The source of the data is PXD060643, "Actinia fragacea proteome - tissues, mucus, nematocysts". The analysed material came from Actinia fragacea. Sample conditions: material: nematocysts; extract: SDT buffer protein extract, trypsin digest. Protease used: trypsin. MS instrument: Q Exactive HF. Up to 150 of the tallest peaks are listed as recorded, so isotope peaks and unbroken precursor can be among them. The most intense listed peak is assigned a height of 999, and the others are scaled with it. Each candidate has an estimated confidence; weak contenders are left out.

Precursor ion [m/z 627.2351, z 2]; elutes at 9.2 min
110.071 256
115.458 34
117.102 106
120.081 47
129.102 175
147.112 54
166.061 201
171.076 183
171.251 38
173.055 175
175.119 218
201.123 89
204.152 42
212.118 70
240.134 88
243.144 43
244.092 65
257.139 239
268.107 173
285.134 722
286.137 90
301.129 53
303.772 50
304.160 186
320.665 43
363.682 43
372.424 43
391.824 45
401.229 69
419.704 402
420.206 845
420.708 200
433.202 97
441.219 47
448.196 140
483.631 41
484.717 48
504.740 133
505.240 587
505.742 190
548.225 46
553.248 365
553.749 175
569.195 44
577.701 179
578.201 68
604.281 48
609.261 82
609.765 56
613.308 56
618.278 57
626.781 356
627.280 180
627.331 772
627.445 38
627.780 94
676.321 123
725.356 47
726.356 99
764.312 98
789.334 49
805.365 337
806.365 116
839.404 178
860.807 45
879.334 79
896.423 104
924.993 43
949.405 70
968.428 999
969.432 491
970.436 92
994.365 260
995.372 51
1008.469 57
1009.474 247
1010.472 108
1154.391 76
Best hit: VC[+57.0215]DDC[+57.0215]YHER [firm, 99%]
Modifications: carbamidomethylation on C2 and carbamidomethylation on C5
Elemental formula: C49H72N16O19S2
Theoretical neutral mass: 1252.4601 Da
Precursor mass error: -3.6 ppm
Matched intensity: 12%
Cleavages seen: 8 of 8
Protein match: Four and a half LIM domains protein 2-like (LOC116299766, A0A6P8IAU5)
Precursor neutral mass: 1252.456 Da
Specificity: one end was not made by the enzyme
Ions assigned: 994.365 y7, 110.071 immonium H, 175.119 y1, 304.160 y2, 577.701 y8++, 764.312 y5, 879.334 y6, 1154.391 y8, 578.201 y8++ 13C, 995.372 y7 13C, 604.281 y4, 441.219 y3